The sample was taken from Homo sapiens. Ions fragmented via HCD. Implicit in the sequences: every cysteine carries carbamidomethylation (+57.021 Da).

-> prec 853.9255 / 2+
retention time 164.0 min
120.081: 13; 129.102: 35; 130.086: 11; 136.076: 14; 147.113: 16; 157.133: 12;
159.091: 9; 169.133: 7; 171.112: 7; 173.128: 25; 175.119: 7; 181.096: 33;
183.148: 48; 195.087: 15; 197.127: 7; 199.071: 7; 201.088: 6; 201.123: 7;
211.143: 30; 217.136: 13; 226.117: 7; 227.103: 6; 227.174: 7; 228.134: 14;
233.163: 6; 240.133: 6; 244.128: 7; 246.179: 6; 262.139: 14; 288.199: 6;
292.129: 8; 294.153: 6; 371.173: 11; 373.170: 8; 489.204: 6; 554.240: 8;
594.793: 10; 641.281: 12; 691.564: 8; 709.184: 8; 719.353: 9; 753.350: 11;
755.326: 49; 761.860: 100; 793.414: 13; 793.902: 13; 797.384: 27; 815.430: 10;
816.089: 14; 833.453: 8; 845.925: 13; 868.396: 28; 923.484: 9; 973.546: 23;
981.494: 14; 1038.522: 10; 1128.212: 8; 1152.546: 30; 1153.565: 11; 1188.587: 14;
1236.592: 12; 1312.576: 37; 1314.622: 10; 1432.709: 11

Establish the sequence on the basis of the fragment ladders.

The 2+ precursor ion, m/z 853.9255, has neutral mass 1705.836 Da.

Stepping through the y ions from the C-terminus, beginning from water plus a proton (19.018):
y1 147.113: +128.095 = K
y2 262.139: +115.026 = D
y4 554.240: +292.101 = a gap, perhaps E + Y
y5 641.281: +87.041 = S
y6 755.326: +114.045 = N
y7 868.396: +113.070 = L/I
y8 981.494: +113.098 = L/I
y9 1038.522: +57.028 = G
y10 1152.546: +114.024 = N
y11 1312.576: +160.030 = C(+57.02)
From the end of the y ladder to the whole peptide (MH+): 394.27 = a gap, not read here

Reading, N- to C-terminus: [394.27]CNGLLNS[292.101]DK (unresolved stretches are given as masses). L = Leu or Ile.

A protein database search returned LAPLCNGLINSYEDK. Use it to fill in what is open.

394.27 Da is LAPL, whose residues add up to 394.258.
292.101 Da is YE, whose residues add up to 292.106.
Its calculated mass is 1705.835 Da, and the precursor gives 1705.836.

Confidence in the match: almost certain
Annotated peaks: y1 147.113, y2 262.139, y4 554.240, y5 641.281, y6 755.326, y7 868.396, y8 981.494, y9 1038.522, y10 1152.546, y11 1312.576, y13²⁺ 761.860, y14²⁺ 797.384, y1-H2O 129.102, y1-NH3 130.086, y2-H2O 244.128, y3-H2O 373.170, y13-NH3²⁺ 753.350, a2 157.133, int(GL) 171.112, int(PL-CO) 183.148, int(PL) 211.143, int(LI) 227.174, int(IN) 228.134, int(PLC) 371.173, Y immonium 136.076